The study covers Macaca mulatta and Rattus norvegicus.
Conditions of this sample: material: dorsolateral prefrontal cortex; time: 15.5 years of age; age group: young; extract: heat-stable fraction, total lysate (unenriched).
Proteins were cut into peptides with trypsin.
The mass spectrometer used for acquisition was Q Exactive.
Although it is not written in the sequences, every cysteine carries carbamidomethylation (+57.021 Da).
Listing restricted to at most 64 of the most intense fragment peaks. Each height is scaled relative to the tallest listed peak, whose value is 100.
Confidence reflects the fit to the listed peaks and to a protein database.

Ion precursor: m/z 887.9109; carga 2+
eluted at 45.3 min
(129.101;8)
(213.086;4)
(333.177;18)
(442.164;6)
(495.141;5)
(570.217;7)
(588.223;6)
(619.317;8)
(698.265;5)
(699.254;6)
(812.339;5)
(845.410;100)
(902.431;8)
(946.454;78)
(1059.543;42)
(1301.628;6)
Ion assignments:
y(7) 619.32
y(9) 845.41
y(10) 946.45
y(11) 1059.54
y(13) 1301.63
b(5) 588.22
b(2)-H2O 213.09
b(5)-H2O 570.22
b(6)-H2O 698.27
b(6)-NH3 699.25
b(7)-NH3 812.34
First choice: ETENNQITPESGATAGR
Estimated probability: 90%
Lower-ranked matches: none found
PTMs: none
Elemental formula: C70H115N23O31
Calculated mass: 1773.8129 Da
Mass error: -3.2 ppm
Share of listed intensity explained: 86%
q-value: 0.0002
Observed mass: 1773.807 Da
Stretches of unproven order: E1-N4, P9-E10, S11-R17